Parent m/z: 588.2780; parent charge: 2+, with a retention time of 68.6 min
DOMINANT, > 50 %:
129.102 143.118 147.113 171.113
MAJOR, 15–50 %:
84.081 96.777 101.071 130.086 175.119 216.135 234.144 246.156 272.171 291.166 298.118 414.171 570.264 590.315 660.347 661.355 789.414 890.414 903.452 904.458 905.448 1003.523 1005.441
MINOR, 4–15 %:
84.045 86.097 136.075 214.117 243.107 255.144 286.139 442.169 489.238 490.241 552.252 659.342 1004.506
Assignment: (+57.02)-LDAC(+57.02)QDQIR (fairly confident)
Mods: carbamidomethylation on the N-terminus and carbamidomethylation on C4; Bond coverage: 4 of 8; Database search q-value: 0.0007; Precursor neutral mass: 1174.541 Da; Residues whose order the peaks leave open: A3-C4, Q5-I8
Marked peaks: 175.119 [y1], 659.342 [y5], 890.414 [y7], 1005.441 [y8], 171.113 [b1], 286.139 [b2], 143.118 [a1], 84.045 [Imm-Q-17], 86.097 [Imm-L/I], 101.071 [Imm-Q]

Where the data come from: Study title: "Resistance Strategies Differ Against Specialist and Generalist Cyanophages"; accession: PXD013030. Conditions of this sample: organism: Synechococcus; treatment: cyanophage infection. Protein cleavage by trypsin. The measurements used Q Exactive as the mass spectrometer and HCD for fragmentation.